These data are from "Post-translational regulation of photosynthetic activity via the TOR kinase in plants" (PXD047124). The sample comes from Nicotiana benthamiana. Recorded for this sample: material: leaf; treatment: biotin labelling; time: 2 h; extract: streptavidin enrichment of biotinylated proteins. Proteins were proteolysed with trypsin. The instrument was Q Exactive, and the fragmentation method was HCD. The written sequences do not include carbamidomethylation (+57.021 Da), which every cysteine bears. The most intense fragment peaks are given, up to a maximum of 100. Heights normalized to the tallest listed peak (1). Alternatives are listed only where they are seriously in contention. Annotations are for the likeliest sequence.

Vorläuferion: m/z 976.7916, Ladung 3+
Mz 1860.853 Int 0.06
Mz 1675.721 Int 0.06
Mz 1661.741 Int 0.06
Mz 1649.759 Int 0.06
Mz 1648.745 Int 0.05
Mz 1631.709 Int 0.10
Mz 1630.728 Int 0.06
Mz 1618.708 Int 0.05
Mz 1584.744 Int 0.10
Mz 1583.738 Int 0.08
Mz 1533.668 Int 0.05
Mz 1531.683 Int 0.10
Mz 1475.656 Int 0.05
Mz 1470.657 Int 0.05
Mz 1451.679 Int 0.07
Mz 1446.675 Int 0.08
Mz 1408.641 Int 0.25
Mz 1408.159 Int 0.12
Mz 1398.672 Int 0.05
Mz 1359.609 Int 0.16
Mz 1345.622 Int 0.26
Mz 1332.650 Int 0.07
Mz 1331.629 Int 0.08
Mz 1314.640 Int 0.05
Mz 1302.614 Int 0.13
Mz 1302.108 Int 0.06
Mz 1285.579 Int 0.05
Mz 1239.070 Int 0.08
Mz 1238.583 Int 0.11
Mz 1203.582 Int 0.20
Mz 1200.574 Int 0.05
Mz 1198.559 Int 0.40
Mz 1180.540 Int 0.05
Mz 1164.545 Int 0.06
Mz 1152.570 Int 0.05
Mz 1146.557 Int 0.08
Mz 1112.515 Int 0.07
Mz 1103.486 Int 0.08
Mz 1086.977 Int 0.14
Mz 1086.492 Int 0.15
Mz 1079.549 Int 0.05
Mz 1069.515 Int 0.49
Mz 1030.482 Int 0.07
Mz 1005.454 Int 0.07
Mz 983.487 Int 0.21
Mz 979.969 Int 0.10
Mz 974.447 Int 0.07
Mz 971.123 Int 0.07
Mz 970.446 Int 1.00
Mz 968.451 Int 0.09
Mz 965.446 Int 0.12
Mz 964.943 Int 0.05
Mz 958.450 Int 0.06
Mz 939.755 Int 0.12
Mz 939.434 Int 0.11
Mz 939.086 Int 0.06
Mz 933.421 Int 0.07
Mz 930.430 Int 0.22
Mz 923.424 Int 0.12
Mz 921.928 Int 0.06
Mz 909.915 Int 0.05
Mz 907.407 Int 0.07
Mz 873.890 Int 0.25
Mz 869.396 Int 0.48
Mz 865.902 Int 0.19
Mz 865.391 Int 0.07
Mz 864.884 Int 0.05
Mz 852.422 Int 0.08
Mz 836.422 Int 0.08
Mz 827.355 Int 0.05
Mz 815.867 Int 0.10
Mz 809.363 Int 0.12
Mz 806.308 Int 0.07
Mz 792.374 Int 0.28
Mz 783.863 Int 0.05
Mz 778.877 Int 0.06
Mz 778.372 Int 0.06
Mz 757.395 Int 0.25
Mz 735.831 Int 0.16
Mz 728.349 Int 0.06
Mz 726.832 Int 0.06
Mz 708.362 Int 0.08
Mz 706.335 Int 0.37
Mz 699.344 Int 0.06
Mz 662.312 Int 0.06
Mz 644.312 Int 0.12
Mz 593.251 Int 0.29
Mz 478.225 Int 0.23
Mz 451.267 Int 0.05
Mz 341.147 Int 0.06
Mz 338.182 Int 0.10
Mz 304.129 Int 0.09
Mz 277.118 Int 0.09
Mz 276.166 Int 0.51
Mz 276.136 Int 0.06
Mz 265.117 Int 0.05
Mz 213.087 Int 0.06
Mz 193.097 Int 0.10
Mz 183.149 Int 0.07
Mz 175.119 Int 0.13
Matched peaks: y1 at 175.119 | a2 at 183.149 | int. PD at 213.087 | int. TY at 265.117 | y2 at 276.166 | int. EF at 277.118 | int. PDQ at 341.147 | y4 at 478.225 | y5 at 593.251 | int. PDQFR at 644.312 | b13++ at 699.344 | y6 at 706.335 | b6 at 757.395 | b15-NH3++ at 783.863 | b15++ at 792.374 | b16++ at 865.902 | y7 at 869.396 | b17-NH3++ at 921.928 | b17++ at 930.430 | y8 at 970.446 | precursor-NH3+++ at 971.123 | b18++ at 979.969 | b19++ at 1030.482 | y9 at 1069.515 | y20++ at 1086.492 | b10 at 1152.570 | y21++ at 1164.545 | y10-H2O at 1180.540 | y10 at 1198.559 | y23++ at 1302.108 | y23++ 13C at 1302.614 | y11 at 1345.622 | y24++ at 1359.609 | y25++ at 1408.159 | y13 at 1531.683 | b15 at 1583.738 | b15 13C at 1584.744 | y14 at 1618.708 | y15 at 1675.721
Assignment: IPDQFRPPSNTGSGEFEVTYIDSDTR, 0.99
Molecular formula: C127H190N34O46; Monoisotopic mass: 2927.3573 Da; Precursor mass error: -1.5 ppm; Bond coverage: 19 of 25; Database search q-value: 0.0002; Precursor neutral mass: 2927.353 Da; Stretches of unproven order: Q4-F5, P7-N10, G14-E15, S23-D24